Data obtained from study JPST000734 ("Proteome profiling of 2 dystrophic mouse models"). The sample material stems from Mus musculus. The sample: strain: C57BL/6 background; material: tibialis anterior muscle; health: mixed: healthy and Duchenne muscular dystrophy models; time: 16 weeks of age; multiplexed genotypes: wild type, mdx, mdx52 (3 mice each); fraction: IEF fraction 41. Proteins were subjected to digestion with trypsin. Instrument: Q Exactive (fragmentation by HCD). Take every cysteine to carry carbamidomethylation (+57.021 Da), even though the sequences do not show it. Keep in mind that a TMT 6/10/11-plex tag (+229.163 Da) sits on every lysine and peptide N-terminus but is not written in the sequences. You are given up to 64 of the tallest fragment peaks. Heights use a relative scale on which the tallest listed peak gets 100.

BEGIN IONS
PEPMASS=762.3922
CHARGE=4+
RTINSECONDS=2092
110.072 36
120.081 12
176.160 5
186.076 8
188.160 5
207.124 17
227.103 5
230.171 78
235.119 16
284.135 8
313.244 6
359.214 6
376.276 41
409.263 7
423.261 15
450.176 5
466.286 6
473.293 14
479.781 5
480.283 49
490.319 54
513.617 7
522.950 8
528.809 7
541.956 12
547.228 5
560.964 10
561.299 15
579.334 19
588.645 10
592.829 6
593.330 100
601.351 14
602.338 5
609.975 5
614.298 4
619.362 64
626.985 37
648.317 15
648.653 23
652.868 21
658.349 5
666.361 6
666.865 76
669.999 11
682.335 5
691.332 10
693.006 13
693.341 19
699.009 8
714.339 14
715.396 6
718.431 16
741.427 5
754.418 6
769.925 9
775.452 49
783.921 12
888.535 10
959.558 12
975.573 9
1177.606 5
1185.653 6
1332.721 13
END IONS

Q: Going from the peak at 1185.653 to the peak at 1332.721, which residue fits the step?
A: With a residue mass of 147.068, phenylalanine (F) matches the gap of 147.068.

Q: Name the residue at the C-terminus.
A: K = lysine.

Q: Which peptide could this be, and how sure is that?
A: EKENPEFPHGGM[Oxidation]DESLGVENK (0.99)

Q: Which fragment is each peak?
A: 593.330 = b6^2 | 230.171 = tag ion | 666.865 = b7^2 | 619.362 = y3 | 490.319 = y2 | 480.283 = b4^2 | 775.452 = y5 | 376.276 = y1 | 110.072 = imm H | 648.653 = b13^3 isotope | 207.124 = internal PH-28 | 235.119 = internal PH | 718.431 = y4 | 561.299 = b11^3 isotope | 423.261 = b3^2 | 648.317 = b13^3 | 473.293 = y2-17 | 601.351 = y3-18 | 1332.721 = b7 | 541.956 = b10^3 | 120.081 = imm F | 959.558 = b4 | 783.921 = b9^2 | 560.964 = b11^3 | 888.535 = y6 | 691.332 = b14^3 | 975.573 = y7 | 522.950 = b9^3 | 528.809 = b5^2 | 715.396 = b8^2 | 1185.653 = b6 | 359.214 = b1 | 602.338 = y3-17 | 609.975 = b12^3 | 658.349 = b7-17^2 | 227.103 = internal PE

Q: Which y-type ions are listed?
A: y1, y2, y3, y4, y5, y6 and y7.

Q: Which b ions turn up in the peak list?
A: b1, b3, b4, b5, b6, b7, b8, b9, b10, b11, b12, b13 and b14.

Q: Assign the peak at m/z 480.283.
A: m/z 480.283 is b4^2: the first 4 residues (EKEN), charge 2+.